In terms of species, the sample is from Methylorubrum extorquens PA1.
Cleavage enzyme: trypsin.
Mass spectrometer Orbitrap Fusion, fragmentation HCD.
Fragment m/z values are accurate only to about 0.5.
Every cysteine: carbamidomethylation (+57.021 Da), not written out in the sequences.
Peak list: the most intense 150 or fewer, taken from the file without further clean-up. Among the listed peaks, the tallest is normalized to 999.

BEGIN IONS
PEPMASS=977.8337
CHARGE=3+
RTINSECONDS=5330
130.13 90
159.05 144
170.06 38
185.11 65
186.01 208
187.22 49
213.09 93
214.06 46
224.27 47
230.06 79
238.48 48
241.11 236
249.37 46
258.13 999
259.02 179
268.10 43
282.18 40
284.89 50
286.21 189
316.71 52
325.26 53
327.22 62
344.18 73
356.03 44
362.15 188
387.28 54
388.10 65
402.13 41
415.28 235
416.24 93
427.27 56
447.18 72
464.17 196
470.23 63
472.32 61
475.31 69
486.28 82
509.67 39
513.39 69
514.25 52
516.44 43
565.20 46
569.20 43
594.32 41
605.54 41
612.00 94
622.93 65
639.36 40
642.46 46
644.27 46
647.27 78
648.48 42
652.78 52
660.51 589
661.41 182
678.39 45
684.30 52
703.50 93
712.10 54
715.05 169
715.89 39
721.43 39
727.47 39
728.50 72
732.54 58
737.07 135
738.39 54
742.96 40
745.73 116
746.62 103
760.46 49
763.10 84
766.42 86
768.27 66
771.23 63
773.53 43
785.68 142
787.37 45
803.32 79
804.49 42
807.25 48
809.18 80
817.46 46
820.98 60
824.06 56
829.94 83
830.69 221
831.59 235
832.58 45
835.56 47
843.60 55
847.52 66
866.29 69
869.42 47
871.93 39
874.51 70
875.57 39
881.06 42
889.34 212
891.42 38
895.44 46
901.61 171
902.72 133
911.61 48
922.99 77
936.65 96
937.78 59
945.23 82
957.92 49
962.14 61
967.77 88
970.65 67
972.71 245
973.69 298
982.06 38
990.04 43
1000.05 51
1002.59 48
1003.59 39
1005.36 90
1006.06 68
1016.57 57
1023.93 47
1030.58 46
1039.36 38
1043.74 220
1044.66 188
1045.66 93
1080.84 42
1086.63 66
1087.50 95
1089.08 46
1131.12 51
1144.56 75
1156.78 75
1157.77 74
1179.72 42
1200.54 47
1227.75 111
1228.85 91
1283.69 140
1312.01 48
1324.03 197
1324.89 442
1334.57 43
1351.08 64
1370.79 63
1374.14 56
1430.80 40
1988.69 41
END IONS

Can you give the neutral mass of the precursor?
2930.479 Da, from (m/z − 1.00728) × 3.

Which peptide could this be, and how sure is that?
WVSCNIYSTQDHAAAAIAAAGIPVFAVK
Match probability: 99%

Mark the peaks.
660.51,y6
773.53,y7
830.69,y8
901.61,y9
972.71,y10
1043.74,y11
1156.78,y12
1227.75,y13
1005.36,y21²⁺
1086.63,y22²⁺
1324.03,y26²⁺
286.21,b2
647.27,b5
760.46,b6
817.46,b14²⁺
945.23,b17²⁺
130.13,y1-NH3
642.46,y6-H2O
258.13,a2
661.41,y6 isotope
1228.85,y13 isotope

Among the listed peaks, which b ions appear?
b2, b5, b6, b14 and b17.

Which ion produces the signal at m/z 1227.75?
That's y13 at m/z 1227.75, in other words the last 13 residues (AIAAAGIPVFAVK), charge 1+.

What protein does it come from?
Adenosylhomocysteinase (ahcY, A9VYP7), residues 76 to 103.

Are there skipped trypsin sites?
It has none.